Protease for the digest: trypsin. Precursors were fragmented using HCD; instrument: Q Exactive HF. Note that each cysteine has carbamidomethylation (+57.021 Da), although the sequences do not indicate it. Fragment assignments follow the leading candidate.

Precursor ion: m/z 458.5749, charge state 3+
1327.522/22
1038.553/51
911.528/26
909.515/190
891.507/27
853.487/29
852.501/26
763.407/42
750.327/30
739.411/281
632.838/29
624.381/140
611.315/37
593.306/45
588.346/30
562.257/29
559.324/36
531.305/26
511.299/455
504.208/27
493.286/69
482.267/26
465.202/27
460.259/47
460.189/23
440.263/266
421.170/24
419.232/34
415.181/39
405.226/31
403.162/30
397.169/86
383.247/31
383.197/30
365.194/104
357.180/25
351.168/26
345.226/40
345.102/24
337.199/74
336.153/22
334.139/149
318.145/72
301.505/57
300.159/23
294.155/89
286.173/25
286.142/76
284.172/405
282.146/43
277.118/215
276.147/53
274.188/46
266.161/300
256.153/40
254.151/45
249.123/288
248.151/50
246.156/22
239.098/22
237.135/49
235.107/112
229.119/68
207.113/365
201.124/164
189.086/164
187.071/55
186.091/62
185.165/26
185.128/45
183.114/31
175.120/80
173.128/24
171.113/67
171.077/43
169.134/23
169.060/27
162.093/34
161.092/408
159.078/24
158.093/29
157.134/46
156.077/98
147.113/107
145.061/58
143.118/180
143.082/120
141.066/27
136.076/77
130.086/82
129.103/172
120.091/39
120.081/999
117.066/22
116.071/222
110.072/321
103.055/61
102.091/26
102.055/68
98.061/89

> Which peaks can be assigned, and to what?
[(120.08, "imm F"), (511.30, "y5"), (161.09, "a2"), (284.17, "y2"), (207.11, "int(SF-CO)"), (110.07, "imm H"), (266.16, "y2-H2O"), (249.12, "int(FE-CO)"), (739.41, "y7"), (440.26, "y4"), (277.12, "int(FE)"), (909.52, "y9"), (143.12, "int(GI-CO)"), (129.10, "y1-H2O"), (189.09, "b2"), (201.12, "int(ID-CO)"), (334.14, "int(FEG)"), (624.38, "y6"), (235.11, "int(SF)"), (147.11, "y1"), (365.19, "int(AGVH)"), (294.16, "int(GVH)"), (130.09, "y1-NH3"), (286.14, "int(GID)"), (318.15, "b3-H2O"), (102.06, "imm E"), (229.12, "int(ID)"), (171.11, "int(GI)"), (187.07, "int(EG)"), (1038.55, "y10"), (237.14, "int(VH)"), (157.13, "int(IA-CO)"), (593.31, "y11++"), (185.13, "int(IA)"), (171.08, "b2-H2O"), (256.15, "y5++"), (415.18, "int(EGID)"), (383.25, "y3"), (750.33, "b7"), (891.51, "y9-H2O"), (169.06, "int(EG-H2O)"), (465.20, "b4"), (504.21, "b5-H2O"), (852.50, "y8"), (357.18, "int(DIAG)"), (421.17, "int(SFEG)"), (159.08, "int(EG-CO)"), (336.15, "b3")]

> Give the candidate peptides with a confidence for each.
TSFEGIDIAGVHK
Reliability: confident, 99%